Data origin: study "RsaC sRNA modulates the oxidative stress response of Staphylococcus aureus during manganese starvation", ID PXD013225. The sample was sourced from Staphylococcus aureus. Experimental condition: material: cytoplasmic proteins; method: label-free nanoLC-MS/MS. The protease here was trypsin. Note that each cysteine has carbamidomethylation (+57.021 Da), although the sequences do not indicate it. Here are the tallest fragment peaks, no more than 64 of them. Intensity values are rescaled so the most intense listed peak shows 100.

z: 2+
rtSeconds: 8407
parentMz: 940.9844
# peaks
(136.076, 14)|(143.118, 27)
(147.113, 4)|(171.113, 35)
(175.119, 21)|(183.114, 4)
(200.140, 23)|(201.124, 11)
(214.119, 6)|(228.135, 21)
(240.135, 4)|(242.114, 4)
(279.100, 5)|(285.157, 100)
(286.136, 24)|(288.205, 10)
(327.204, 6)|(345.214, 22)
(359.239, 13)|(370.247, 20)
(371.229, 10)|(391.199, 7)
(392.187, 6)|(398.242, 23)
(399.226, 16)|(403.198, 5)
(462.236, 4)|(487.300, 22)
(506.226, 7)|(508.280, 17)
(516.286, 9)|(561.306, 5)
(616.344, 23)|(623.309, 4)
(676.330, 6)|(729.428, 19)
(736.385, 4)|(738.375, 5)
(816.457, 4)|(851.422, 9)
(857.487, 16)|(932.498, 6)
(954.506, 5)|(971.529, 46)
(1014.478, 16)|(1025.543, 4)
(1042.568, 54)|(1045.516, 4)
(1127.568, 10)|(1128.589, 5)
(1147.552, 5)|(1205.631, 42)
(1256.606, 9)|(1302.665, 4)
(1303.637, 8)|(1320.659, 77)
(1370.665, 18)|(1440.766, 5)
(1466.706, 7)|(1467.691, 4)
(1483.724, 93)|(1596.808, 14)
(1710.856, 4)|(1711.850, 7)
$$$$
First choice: AVNLYDYANQLEQALR, probability 90%
Mods: none
Share of listed intensity explained: 76%
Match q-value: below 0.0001
Source protein: UPF0342 protein SAV1845 (SAV1845, Q99T33)
Residues: 2-17
Protein's organism: Staphylococcus aureus
Measured neutral mass: 1879.954 Da
Order not shown by the fragments: A1-V2
Ions assigned:
- b3, 285.157
- y12, 1483.724
- y11, 1320.659
- y9, 1042.568
- y8, 971.529
- y10, 1205.631
- b2, 171.113
- a2, 143.118
- y5, 616.344
- b4, 398.242
- NL-CO internal, 200.140
- y4, 487.300
- y1, 175.119
- NL internal, 228.135
- a4, 370.247
- y6, 729.428
- y7, 857.487
- y13, 1596.808
- immonium Y, 136.076
- y3, 359.239
- y2, 288.205
- y11-NH3, 1303.637
- NLY internal, 391.199
- NLYD internal, 506.226
- y12-NH3, 1466.706
- y14 13C, 1711.850
- VN internal, 214.119
- VNL internal, 327.204
- b6, 676.330
- b5, 561.306
- YD internal, 279.100
- y8-NH3, 954.506
- y14, 1710.856
- y9-NH3, 1025.543